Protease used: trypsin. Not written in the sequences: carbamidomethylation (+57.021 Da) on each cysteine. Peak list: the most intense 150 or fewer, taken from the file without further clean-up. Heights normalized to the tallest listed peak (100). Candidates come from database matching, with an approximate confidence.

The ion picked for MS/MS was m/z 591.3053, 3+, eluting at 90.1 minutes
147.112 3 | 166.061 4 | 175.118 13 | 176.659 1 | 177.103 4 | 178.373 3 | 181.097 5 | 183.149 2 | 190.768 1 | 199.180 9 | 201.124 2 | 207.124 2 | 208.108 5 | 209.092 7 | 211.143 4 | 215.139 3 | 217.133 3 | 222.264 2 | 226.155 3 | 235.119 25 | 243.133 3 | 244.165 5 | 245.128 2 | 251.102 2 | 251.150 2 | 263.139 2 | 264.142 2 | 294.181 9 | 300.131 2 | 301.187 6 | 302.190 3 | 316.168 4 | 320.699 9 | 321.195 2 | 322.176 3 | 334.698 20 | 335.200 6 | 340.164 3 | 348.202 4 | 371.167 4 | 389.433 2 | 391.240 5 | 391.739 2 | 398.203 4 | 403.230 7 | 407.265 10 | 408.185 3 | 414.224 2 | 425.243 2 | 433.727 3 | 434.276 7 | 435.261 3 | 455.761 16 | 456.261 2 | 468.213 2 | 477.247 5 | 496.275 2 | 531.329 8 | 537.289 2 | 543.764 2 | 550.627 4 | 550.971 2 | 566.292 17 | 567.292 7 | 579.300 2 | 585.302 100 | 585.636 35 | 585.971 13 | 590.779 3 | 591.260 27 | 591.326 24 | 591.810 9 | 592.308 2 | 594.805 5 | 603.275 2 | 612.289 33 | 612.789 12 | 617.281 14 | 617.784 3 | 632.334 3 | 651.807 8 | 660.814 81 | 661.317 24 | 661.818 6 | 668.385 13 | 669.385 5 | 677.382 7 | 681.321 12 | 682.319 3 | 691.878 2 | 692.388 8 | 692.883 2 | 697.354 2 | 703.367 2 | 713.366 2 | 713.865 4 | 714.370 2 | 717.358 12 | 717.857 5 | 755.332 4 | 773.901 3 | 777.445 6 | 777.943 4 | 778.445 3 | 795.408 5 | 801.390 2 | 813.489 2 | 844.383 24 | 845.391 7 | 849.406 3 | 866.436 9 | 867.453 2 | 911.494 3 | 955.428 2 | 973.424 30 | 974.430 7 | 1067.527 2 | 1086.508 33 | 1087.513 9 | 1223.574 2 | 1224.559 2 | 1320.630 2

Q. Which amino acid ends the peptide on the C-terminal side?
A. Arginine, i.e. R.

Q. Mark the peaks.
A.
m/z 175.12: y1
m/z 403.23: y3
m/z 566.29: y4
m/z 681.32: y5
m/z 844.38: y6
m/z 973.42: y7
m/z 1086.51: y8
m/z 543.76: y8++
m/z 1223.57: y9
m/z 612.29: y9++
m/z 1320.63: y10
m/z 660.81: y10++
m/z 717.36: y11++
m/z 773.90: y12++
m/z 955.43: y7-H2O
m/z 603.28: y9-H2O++
m/z 651.81: y10-H2O++
m/z 208.11: b2-H2O
m/z 209.09: b2-NH3
m/z 321.20: b3-H2O
m/z 322.18: b3-NH3
m/z 434.28: b4-H2O
m/z 435.26: b4-NH3
m/z 531.33: b5-H2O
m/z 668.39: b6-H2O
m/z 334.70: b6-H2O++
m/z 391.24: b7-H2O++
m/z 911.49: b8-NH3
m/z 455.76: b8-H2O++
m/z 537.29: b9-H2O++
m/z 594.81: b10-H2O++
m/z 585.30: precursor-H2O+++
m/z 183.15: int PI-CO
m/z 207.12: int PH-CO
m/z 211.14: int PI
m/z 215.14: int LE-CO
m/z 235.12: int PH
m/z 243.13: int LE
m/z 251.15: int HL
m/z 348.20: int IPH
m/z 477.25: int PHLE
m/z 755.33: int PHLEYD
m/z 335.20: b6-H2O++ M+1
m/z 391.74: b7-H2O++ M+1
m/z 456.26: b8-H2O++ M+1
m/z 567.29: y4 M+1
m/z 585.64: precursor-H2O+++ M+1
m/z 585.97: precursor-H2O+++ M+2
m/z 612.79: y9++ M+1
m/z 661.32: y10++ M+1
m/z 661.82: y10++ M+2
m/z 669.39: b6-H2O M+1
m/z 682.32: y5 M+1
m/z 717.86: y11++ M+1
m/z 845.39: y6 M+1
m/z 974.43: y7 M+1
m/z 1087.51: y8 M+1

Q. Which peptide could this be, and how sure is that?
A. {"QPIIPHLEYDYLDR": 0.99}

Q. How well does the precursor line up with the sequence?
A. Using the theoretical m/z of 591.3053, one obtains an error of 0.0 ppm.

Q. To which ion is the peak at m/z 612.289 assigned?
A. m/z 612.289 represents y9++, namely the last 9 residues (HLEYDYLDR), charge 2+.

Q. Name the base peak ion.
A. The ion observed at m/z 585.302 is precursor-H2O+++. It represents the whole peptide after loss of water.

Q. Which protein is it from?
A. Paired amphipathic helix protein Sin3-like 2 (SNL2, Q9LFQ3), residues 684 to 697 (other genes whose proteins hold it: 4).